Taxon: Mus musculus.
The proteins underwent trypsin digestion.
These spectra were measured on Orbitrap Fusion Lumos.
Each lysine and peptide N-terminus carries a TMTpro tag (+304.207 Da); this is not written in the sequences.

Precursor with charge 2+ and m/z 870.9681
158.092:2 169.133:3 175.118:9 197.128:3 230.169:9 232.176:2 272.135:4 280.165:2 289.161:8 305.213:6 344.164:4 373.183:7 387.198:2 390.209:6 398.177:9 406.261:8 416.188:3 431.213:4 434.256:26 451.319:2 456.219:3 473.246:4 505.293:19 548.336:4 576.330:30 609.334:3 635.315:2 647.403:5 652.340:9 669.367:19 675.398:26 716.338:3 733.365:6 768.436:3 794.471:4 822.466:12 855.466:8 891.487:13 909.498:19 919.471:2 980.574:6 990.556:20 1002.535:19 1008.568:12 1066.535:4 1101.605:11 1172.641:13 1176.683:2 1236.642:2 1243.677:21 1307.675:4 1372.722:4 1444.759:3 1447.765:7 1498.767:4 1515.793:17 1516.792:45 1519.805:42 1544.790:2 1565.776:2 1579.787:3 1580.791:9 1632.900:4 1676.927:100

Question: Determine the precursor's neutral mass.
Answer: 1739.922 Da = 2 × (m/z − 1.00728).

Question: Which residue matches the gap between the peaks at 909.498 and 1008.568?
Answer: The distance between the peaks is 99.070, which fits the residue mass of valine (V), 99.068.

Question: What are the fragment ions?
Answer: y1+ +R = 175.118; y2+ +N = 289.161; y3+ +T = 390.209; y6+ +PVM(ox) = 733.365; y8+ +SV = 919.471; y9+ +F = 1066.535; y11+ +AV = 1236.642; y12+ +A = 1307.675; b1+ +E = 434.256; b2+ +A = 505.293; b3+ +A = 576.330; b4+ +V = 675.398; b5+ +F = 822.466; b6+ +S = 909.498; b7+ +V = 1008.568; y1-NH3+ = 158.092; y2-NH3+ = 272.135; y3-NH3+ = 373.183; y4-CH4SO+ = 473.246; y6-CH4SO+ = 669.367; y6-NH3+ = 716.338; y7-CH4SO+ = 768.436; y8-CH4SO+ = 855.466; y9-CH4SO+ = 1002.535; y10-CH4SO+ = 1101.605; y11-CH4SO+ = 1172.641; y12-CH4SO+ = 1243.677; b6-H2O+ = 891.487; b7-H2O+ = 990.556; a1+ = 406.261; a3+ = 548.336; a4+ = 647.403; a5+ = 794.471; a7+ = 980.574; internal PVM(ox) = 344.164; cleaved tag = 305.213

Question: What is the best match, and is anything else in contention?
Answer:
* EAAVFSVPVM(ox)TNR	0.99

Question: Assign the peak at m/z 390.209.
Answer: The peak at m/z 390.209 is the ion y3+, which here means the last 3 residues (TNR), charge 1+.